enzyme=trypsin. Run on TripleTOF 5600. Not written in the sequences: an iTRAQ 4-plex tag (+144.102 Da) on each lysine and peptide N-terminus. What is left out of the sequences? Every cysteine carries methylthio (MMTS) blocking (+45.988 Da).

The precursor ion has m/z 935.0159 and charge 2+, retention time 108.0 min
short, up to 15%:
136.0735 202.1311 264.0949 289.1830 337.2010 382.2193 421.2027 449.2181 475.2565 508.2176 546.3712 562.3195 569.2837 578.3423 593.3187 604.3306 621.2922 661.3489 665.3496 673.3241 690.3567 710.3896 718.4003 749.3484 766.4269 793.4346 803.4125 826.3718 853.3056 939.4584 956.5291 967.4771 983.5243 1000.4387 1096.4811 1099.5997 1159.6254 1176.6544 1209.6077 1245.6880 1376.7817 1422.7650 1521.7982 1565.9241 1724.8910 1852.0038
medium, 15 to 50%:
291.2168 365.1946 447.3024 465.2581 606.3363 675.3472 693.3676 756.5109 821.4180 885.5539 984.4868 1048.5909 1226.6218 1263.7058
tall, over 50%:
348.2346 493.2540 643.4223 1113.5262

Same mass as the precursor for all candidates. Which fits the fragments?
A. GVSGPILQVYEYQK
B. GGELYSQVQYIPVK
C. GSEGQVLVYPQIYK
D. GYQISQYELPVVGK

Option D, GYQISQYELPVVGK. For the b and y ions, the match counts are 2 for A, 2 for B, 2 for C and 21 for D.

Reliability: high
Annotation: 643.42 -> y(5), 493.25 -> b(3), 1113.53 -> b(8), 348.23 -> y(2), 447.30 -> y(3), 606.34 -> b(4), 1226.62 -> b(9), 1263.71 -> y(10), 756.51 -> y(6), 365.19 -> b(2), 821.42 -> b(6), 984.49 -> b(7), 291.22 -> y(1), 465.26 -> a(3), 675.35 -> b(5)-H2O, 693.37 -> b(5), 885.55 -> y(7), 803.41 -> b(6)-H2O, 1376.78 -> y(11), 337.20 -> a(2), 578.34 -> a(4), 1521.80 -> b(12), 1422.77 -> b(11), 1245.69 -> y(10)-H2O, 793.43 -> a(6), 1159.63 -> y(9)-NH3, 202.13 -> b(1), 967.48 -> b(7)-NH3, 546.37 -> y(4), 1209.61 -> b(9)-NH3, 1176.65 -> y(9), 136.07 -> imm. Y